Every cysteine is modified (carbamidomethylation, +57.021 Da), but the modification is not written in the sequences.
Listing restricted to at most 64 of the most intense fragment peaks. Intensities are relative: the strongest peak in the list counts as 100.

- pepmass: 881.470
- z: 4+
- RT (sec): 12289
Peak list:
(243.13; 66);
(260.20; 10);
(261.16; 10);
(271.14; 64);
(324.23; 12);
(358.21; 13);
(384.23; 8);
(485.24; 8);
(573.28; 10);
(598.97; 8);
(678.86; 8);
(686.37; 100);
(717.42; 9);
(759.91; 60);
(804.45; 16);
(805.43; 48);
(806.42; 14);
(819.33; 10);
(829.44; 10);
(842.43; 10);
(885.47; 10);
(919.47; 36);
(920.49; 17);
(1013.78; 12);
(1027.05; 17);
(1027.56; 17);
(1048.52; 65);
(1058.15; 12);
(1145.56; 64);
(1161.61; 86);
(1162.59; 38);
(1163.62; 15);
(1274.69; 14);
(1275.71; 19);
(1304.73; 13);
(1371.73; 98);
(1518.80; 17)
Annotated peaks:
- 260.20: y2
- 717.42: y6
- 804.45: y7
- 919.47: y8
- 1048.52: y9
- 1161.61: y10
- 1274.69: y11
- 1371.73: y12
- 686.37: y12^2
- 1518.80: y13
- 759.91: y13^2
- 243.13: internal IE
- 324.23: internal PIL
- 358.21: internal FPI
Likeliest peptide: AVQKINYTVPQSGTFKIEFPILEDSSELQLK
Confidence in the match: high, 90%
Modified residues: none; Theoretical neutral mass: 3521.8658 Da; Intensity explained: 58%; Protein: CD109 antigen (CD109, Q6YHK3); Protein positions: 414-444; Taxon: Homo sapiens

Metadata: Sample species: Homo sapiens. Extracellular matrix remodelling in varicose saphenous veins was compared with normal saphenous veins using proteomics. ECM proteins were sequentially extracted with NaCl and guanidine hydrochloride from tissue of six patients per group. Sequential extraction of vein tissue: 0.5 M NaCl, 0.08% SDS, 4 M guanidine hydrochloride; in-solution tryptic digest; nanoLC-MS/MS on Q Exactive Plus, data-dependent acquisition. Acquired with HCD fragmentation.